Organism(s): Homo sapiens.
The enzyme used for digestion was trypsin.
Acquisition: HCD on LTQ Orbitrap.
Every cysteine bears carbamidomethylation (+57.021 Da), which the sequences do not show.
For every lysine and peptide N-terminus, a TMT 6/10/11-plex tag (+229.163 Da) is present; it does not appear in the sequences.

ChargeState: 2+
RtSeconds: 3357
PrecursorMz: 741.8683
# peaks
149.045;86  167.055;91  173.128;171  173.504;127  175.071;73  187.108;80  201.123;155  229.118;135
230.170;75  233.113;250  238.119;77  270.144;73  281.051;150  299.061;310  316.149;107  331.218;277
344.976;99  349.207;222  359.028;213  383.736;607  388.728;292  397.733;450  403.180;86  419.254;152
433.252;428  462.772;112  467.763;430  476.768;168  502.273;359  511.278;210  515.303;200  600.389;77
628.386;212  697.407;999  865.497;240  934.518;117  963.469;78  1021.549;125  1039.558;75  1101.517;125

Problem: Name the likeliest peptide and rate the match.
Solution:
1. TPSLS[Phospho]PASSLDV: secure, 99%

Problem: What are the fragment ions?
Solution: {"y2": 233.113, "b1": 331.218, "b3": 515.303, "b4": 628.386, "b7": 963.469, "b5-H3PO4": 697.407, "b7-H3PO4": 865.497, "b9-H3PO4": 1039.558, "a4": 600.389, "int(SLD)": 316.149, "int(SSLD)": 403.180, "intact tag": 230.170}

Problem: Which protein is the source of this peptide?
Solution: Echinoderm microtubule-associated protein-like 3 (EML3, Q32P44), residues 885 to 896.

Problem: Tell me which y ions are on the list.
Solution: y2.

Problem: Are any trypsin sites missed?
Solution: It has none.